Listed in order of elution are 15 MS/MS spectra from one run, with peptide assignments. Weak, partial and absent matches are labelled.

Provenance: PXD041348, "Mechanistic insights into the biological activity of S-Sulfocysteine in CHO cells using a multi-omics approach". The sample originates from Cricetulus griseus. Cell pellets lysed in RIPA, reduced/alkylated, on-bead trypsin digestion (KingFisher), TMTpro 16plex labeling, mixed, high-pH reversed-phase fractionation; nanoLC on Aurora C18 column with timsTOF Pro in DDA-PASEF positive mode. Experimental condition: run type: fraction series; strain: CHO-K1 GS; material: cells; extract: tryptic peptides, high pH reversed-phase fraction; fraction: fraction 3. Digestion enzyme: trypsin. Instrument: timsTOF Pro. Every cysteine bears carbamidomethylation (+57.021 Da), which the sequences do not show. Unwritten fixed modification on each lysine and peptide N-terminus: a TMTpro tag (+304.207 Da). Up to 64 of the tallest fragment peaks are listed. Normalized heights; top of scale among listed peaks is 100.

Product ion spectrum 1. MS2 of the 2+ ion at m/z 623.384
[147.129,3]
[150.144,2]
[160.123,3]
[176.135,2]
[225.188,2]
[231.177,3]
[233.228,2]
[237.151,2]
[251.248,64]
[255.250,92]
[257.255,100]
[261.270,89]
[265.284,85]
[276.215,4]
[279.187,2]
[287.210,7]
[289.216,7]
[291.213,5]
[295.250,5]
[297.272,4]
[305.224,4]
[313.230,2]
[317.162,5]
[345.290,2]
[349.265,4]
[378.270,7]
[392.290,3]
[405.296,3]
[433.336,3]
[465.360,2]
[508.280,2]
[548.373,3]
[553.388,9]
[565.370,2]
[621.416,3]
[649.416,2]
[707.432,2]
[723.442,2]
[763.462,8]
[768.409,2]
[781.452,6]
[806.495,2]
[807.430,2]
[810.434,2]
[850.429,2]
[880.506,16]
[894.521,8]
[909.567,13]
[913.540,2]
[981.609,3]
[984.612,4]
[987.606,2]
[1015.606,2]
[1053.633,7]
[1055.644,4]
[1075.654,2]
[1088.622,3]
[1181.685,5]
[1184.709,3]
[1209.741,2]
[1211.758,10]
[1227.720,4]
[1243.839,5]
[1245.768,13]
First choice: not identified
Neutral mass: 1244.753 Da

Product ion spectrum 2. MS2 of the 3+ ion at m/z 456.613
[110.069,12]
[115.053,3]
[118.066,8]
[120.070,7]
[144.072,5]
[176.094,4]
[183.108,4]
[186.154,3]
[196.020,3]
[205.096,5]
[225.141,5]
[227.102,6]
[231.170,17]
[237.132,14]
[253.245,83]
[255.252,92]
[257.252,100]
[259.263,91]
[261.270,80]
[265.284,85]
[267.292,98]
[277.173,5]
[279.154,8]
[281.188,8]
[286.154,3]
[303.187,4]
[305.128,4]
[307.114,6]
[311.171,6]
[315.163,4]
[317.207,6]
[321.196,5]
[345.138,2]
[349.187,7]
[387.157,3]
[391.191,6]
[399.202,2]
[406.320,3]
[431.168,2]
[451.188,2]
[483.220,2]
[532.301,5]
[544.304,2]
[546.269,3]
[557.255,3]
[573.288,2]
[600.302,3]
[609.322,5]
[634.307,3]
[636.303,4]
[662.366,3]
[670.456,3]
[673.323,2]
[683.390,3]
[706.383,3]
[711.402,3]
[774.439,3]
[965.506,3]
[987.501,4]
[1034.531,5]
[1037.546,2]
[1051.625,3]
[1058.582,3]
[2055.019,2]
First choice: unknown
Neutral mass: 1366.817 Da

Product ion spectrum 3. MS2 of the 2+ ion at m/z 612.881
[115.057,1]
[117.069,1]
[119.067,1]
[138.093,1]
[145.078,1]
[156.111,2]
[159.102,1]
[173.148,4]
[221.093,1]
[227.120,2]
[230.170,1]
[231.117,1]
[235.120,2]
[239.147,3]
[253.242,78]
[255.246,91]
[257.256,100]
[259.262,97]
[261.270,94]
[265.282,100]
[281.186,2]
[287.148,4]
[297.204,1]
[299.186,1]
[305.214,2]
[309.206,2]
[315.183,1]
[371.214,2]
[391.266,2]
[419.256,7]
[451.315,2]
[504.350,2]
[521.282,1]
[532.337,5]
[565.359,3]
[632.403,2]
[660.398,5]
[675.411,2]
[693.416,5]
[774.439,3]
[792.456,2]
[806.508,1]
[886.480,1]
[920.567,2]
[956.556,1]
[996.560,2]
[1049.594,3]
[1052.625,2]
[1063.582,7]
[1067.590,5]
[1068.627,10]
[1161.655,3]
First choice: unidentified
Neutral mass: 1223.747 Da

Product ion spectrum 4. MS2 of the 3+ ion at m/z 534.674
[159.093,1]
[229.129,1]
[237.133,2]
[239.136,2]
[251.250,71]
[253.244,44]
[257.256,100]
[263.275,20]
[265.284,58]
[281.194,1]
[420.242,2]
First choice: unassigned
Neutral mass: 1601.000 Da

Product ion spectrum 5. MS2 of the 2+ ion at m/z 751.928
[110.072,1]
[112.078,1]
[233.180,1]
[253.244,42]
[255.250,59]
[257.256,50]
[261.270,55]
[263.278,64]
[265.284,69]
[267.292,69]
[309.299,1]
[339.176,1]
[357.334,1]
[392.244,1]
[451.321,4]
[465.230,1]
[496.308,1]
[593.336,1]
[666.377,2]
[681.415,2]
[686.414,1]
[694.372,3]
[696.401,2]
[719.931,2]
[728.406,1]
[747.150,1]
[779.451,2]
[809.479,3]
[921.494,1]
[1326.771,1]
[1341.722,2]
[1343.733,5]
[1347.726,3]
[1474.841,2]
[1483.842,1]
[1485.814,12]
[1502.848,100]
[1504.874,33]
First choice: SSNTLNMK
Est. probability: 80%
Could also be: none in contention
Neutral mass: 1501.841 Da
Ion assignments: b1 = 392.244, y1 = 451.321, a4 = 666.377, b4 = 694.372, y3 = 696.401, y4 = 809.479, b6 = 921.494, p = 1502.848

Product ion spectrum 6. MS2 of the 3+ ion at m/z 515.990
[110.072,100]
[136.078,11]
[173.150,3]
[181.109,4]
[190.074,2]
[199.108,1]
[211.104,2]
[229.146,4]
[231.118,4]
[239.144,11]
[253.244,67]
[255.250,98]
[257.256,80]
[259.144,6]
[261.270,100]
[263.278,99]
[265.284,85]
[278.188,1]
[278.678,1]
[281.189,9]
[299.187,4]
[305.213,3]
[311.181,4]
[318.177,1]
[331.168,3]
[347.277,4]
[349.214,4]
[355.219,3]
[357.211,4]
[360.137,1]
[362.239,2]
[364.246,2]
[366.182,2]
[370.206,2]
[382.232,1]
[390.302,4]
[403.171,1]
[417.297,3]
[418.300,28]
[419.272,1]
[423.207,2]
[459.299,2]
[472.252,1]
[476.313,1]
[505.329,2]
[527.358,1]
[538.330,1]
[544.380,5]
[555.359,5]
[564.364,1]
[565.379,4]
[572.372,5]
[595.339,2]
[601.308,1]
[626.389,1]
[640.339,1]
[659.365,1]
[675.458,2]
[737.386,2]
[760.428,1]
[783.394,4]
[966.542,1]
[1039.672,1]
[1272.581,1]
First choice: no confident match
Neutral mass: 1544.948 Da

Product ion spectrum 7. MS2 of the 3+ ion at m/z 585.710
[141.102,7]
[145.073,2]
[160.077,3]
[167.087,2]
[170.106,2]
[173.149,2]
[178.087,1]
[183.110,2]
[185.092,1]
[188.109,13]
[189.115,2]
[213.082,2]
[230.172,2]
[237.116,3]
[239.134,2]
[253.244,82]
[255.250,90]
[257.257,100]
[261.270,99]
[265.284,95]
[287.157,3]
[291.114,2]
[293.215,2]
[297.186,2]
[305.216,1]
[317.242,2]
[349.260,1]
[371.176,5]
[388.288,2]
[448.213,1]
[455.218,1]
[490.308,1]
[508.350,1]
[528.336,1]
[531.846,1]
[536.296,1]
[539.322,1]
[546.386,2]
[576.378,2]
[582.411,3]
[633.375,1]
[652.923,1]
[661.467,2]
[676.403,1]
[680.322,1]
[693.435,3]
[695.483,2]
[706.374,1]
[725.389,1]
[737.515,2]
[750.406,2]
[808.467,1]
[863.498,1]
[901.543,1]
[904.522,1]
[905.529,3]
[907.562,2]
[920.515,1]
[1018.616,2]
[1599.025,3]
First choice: KLPDLEK
Est. probability: 55%
Could also be: none in contention
Neutral mass: 1754.108 Da
Ion assignments: intact tag = 305.216, b4²⁺ = 531.846, y3 = 693.435, b1 = 737.515, y4 = 808.467, y5 = 905.529, y6 = 1018.616

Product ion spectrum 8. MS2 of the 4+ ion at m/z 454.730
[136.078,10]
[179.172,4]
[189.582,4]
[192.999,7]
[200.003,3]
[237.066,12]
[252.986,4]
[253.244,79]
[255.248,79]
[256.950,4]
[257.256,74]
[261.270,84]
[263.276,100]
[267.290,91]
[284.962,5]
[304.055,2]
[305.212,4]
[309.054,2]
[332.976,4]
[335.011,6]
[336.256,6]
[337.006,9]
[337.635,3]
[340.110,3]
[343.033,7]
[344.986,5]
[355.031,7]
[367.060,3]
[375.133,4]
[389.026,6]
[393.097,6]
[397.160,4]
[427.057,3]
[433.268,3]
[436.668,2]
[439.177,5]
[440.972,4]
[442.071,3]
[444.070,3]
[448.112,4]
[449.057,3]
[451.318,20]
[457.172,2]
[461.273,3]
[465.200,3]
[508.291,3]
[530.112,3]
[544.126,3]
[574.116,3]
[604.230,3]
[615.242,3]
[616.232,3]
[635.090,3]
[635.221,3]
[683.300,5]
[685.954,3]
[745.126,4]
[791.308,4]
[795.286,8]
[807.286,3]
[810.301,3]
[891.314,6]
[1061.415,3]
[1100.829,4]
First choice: not identified
Neutral mass: 1814.891 Da

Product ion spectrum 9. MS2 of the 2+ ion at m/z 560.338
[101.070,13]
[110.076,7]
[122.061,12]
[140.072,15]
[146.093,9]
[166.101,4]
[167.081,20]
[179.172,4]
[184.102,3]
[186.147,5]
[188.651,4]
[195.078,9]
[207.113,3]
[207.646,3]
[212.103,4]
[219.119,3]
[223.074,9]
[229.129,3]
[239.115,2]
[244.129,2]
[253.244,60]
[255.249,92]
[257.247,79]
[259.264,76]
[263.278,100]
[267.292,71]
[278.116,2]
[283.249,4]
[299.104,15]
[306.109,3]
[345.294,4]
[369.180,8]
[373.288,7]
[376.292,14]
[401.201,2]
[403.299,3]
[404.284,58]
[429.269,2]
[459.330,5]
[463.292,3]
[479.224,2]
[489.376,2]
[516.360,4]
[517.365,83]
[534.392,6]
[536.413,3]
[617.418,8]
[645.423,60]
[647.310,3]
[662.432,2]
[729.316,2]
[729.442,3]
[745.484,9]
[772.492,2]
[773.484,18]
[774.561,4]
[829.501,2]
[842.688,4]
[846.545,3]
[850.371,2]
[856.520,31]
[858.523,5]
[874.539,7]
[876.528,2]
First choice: unknown
Neutral mass: 1118.661 Da

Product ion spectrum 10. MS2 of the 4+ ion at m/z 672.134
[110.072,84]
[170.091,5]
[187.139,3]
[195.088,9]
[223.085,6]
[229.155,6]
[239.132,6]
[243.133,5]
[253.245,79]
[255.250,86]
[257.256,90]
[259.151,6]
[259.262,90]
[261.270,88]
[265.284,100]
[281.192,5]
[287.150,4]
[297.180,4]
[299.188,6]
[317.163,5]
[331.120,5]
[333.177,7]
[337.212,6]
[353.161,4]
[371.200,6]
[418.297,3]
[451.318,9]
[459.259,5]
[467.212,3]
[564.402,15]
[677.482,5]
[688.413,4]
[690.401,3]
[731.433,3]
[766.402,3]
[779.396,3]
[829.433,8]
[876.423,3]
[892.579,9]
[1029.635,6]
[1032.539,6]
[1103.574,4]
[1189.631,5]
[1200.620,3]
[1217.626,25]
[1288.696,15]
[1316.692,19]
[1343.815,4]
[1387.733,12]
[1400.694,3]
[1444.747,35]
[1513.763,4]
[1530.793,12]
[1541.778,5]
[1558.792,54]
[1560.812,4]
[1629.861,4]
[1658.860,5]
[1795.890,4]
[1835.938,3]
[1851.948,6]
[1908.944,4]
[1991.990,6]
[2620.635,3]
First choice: no reliable match
Neutral mass: 2684.507 Da
Part of the spectrum fits: IMRPDDANVAGNVHGGTILK, charge 4, m/z 672.38; its peaks: y1 = 451.318, y2 = 564.402, y6 = 892.579, y7 = 1029.635, b8 = 1217.626, b9 = 1316.692, b10 = 1387.733, b11 = 1444.747, b12 = 1558.792, b15 = 1851.948

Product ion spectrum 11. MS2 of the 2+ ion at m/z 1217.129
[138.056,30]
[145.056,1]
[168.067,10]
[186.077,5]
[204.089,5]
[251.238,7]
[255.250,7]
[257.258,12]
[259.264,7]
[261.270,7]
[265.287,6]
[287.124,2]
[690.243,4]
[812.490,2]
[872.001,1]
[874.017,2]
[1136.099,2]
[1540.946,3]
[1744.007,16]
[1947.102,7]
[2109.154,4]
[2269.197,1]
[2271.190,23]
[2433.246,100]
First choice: no reliable match
Neutral mass: 2432.243 Da

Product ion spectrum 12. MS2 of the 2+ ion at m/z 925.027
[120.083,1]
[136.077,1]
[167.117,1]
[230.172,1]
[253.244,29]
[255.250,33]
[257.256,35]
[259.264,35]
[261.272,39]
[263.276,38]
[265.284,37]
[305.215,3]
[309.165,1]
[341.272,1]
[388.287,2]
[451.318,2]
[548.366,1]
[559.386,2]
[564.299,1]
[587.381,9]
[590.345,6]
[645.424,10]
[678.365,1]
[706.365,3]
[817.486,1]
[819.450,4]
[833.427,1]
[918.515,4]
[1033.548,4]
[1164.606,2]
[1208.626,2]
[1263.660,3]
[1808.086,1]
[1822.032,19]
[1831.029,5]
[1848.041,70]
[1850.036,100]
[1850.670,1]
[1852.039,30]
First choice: LSPNTM[Oxidation]VTPHK
Est. probability: 40%
Could also be: none in contention
Neutral mass: 1848.039 Da
Ion assignments: intact tag = 305.215, y1 = 451.318, b5 = 817.486, b8 = 1164.606

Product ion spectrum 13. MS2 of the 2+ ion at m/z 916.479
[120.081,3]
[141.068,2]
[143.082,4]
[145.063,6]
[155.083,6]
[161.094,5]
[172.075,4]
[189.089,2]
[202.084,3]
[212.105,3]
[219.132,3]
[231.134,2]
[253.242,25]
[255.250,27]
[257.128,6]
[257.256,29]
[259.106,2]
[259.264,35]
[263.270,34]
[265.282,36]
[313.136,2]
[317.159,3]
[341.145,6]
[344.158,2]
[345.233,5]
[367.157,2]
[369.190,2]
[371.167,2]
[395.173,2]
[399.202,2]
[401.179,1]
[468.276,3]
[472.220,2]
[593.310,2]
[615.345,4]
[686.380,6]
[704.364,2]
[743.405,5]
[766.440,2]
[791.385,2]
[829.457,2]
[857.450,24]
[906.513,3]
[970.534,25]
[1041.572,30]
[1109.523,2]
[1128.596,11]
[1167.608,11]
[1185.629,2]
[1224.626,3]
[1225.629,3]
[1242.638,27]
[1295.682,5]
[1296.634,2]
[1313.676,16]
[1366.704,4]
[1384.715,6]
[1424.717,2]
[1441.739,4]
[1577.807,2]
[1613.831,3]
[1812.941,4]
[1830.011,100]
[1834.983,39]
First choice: unidentified
Neutral mass: 1830.943 Da

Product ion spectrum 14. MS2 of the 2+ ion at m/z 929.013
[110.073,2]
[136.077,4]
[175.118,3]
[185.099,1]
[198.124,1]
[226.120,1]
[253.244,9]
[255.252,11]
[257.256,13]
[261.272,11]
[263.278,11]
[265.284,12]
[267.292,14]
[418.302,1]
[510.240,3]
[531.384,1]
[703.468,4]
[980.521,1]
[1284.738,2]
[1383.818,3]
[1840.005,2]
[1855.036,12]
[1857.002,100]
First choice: not identified
Neutral mass: 1856.011 Da

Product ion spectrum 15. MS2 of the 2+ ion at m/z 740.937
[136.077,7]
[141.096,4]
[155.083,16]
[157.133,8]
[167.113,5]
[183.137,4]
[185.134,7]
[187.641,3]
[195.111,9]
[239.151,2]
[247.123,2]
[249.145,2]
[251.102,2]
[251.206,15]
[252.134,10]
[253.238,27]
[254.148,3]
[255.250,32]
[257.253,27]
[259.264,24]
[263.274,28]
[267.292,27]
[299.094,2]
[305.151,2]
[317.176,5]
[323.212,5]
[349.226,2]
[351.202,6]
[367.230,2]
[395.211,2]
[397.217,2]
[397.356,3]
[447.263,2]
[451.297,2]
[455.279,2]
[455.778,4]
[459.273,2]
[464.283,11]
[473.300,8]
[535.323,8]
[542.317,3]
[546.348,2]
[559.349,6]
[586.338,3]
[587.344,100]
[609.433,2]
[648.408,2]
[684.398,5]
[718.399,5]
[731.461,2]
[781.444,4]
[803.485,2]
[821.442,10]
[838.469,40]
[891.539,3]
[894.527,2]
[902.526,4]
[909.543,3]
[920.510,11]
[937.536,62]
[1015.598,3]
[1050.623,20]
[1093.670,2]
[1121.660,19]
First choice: no confident match
Neutral mass: 1479.859 Da